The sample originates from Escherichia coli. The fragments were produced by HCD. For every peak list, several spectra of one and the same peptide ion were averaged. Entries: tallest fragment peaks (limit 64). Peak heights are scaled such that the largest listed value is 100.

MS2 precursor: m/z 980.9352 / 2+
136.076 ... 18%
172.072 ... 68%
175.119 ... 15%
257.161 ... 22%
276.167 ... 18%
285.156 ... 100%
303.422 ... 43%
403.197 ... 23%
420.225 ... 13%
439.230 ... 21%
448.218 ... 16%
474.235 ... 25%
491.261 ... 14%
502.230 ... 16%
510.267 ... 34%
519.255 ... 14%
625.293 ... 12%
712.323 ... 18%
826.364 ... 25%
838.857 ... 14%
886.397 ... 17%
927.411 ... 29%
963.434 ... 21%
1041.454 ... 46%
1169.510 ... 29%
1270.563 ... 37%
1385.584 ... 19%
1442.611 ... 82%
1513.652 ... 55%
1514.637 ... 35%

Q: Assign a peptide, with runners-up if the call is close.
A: GNLYAGDTQNTNSDAYTR
Posterior probability: 99%
Also possible: nothing close

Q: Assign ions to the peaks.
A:
- imm(Y), 136.08
- b2, 172.07
- y1, 175.12
- a3, 257.16
- y2, 276.17
- b3, 285.16
- a4, 420.23
- y3, 439.23
- b4, 448.22
- a5, 491.26
- b5-NH3, 502.23
- y4, 510.27
- b5, 519.26
- y5, 625.29
- y6, 712.32
- y7, 826.36
- y15++, 838.86
- y16-H2O++, 886.40
- y8, 927.41
- y9, 1041.45
- y10, 1169.51
- y11, 1270.56
- y12, 1385.58
- y13, 1442.61
- y14, 1513.65
- y14 iso1, 1514.64